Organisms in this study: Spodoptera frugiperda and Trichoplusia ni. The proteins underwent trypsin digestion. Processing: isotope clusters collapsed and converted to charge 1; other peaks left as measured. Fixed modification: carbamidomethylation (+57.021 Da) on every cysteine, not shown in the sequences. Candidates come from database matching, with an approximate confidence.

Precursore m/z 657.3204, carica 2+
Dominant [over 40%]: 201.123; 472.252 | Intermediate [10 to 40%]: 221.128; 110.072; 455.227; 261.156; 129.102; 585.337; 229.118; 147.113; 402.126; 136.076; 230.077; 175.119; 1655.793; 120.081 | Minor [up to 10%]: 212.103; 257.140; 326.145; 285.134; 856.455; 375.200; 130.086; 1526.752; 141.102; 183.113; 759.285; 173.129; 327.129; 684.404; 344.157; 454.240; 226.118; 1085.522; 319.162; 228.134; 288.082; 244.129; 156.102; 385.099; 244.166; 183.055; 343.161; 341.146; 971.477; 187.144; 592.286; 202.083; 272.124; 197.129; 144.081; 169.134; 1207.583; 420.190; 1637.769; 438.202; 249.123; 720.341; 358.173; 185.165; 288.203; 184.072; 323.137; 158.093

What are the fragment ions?
129.102 = y1-H2O | 130.086 = y1-NH3 | 147.113 = y1 | 201.123 = a2 | 202.083 = internal-ND-CO | 212.103 = internal-PN | 228.134 = internal-IN | 229.118 = b2 | 230.077 = internal-ND | 244.129 = y2-NH3 | 261.156 = y2 | 272.124 = internal-GDV | 288.082 = internal-DGD | 326.145 = internal-PNN | 343.161 = b3 | 358.173 = y3-NH3 | 375.200 = y3 | 402.126 = internal-NDGD | 454.240 = y4-H2O | 455.227 = y4-NH3 | 472.252 = y4 | 585.337 = y5 | 684.404 = y6 | 856.455 = y8 | 971.477 = y9 | 1085.522 = y10

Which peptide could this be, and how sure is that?
* DINDGDVLPNNK (confidence 99%)

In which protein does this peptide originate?
SFRICE_005529 (SFRICE_005529, A0A2H1V8U7, Spodoptera frugiperda), residues 663 to 674; number of other genes with the same peptide: 1.

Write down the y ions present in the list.
y1, y2, y3, y4, y5, y6, y8, y9 and y10.